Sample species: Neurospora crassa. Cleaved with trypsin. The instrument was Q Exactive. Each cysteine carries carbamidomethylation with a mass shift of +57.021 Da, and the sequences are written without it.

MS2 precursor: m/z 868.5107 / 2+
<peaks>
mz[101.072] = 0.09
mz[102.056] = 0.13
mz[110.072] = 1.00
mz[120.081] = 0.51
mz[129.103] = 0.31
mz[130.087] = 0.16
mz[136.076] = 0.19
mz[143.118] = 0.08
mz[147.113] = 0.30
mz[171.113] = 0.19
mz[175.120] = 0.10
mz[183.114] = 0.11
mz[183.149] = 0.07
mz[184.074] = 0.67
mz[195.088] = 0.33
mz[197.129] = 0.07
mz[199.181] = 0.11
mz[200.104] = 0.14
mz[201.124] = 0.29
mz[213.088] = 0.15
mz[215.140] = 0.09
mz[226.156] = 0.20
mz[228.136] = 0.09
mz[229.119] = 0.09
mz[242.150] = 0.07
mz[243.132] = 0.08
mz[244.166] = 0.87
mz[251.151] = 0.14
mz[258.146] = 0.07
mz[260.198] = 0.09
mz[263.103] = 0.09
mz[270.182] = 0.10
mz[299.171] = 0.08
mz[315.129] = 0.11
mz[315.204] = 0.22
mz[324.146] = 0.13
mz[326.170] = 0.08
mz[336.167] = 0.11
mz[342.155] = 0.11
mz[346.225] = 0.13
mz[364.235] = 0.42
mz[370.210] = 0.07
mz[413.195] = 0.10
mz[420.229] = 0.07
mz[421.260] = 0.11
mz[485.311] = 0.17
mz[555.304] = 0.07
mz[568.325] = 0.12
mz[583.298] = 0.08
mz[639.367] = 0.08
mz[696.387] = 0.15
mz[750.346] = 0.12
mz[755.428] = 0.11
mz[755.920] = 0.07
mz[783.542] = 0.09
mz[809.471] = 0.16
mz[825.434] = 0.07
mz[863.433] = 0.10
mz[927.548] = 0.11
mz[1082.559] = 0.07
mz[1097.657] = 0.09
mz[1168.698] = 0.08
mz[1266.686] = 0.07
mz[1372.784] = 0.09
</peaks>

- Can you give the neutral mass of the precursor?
  That works out to 1735.007 Da: (m/z − 1.00728) × 2.

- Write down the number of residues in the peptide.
  Residue count: 17.

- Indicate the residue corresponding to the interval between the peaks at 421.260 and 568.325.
  A difference of 147.065 is observed; it matches phenylalanine (F), residue mass 147.068.

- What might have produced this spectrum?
  1. ILHGFAGILETVGLAPK | confident

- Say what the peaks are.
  [(102.056, "Imm-E"), (110.072, "Imm-H"), (120.081, "Imm-F"), (129.103, "y1-H2O"), (130.087, "y1-NH3"), (143.118, "internal GI-CO"), (147.113, "y1"), (171.113, "internal GI"), (183.114, "internal TV-H2O"), (195.088, "internal HG"), (199.181, "a2"), (201.124, "internal TV"), (226.156, "y2-H2O"), (242.150, "internal AGI"), (244.166, "y2"), (251.151, "internal LH"), (258.146, "internal TVG"), (270.182, "internal VGL"), (315.204, "y3"), (342.155, "internal HGF"), (346.225, "b3-H2O"), (364.235, "b3"), (413.195, "internal HGFA"), (421.260, "b4"), (485.311, "y5"), (568.325, "b5"), (639.367, "b6"), (696.387, "b7"), (755.428, "y15^2"), (809.471, "b8"), (927.548, "y9"), (1097.657, "y11"), (1168.698, "y12"), (1372.784, "y14")]

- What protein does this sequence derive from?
  Sterol 24-C-methyltransferase erg-4 (erg-4, Q9P3R1), residues 325 to 341.